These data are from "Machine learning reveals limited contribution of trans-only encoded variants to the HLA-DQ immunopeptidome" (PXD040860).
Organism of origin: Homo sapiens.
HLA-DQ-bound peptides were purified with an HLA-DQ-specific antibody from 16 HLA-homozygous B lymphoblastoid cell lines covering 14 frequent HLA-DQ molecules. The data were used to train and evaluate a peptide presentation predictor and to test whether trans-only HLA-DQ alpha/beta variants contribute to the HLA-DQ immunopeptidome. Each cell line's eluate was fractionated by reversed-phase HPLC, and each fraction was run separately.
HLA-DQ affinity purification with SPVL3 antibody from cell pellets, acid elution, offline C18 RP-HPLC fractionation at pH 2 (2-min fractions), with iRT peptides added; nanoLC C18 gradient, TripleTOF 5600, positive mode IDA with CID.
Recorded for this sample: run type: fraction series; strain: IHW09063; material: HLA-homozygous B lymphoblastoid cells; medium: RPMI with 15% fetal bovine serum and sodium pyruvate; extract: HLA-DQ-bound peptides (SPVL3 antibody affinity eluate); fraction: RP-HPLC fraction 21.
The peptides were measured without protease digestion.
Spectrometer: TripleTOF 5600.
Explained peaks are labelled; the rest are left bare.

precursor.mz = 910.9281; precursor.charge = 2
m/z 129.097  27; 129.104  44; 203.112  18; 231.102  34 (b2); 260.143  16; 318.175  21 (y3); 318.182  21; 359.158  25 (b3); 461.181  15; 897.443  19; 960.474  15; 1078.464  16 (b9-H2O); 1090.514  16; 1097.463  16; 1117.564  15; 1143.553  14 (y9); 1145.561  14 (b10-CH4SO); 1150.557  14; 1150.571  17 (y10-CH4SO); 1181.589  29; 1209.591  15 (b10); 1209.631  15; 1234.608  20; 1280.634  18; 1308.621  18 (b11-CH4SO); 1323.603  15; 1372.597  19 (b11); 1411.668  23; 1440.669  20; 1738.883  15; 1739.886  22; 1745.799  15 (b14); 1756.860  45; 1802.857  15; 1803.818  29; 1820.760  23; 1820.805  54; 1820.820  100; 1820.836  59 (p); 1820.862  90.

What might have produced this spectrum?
{"TEQFTAM[Oxidation]RDLYMKNG": "very strong"}

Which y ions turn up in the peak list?
y3 and y9.

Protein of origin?
Ras-related protein Rap-1A (RAP1A, P62834), residues 61 to 75 (not unique: other genes encoding it, 2).

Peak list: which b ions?
b2, b3, b10, b11 and b14.

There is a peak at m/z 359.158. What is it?
Ion b3 is the peak at m/z 359.158: the first 3 residues (TEQ), charge 1+.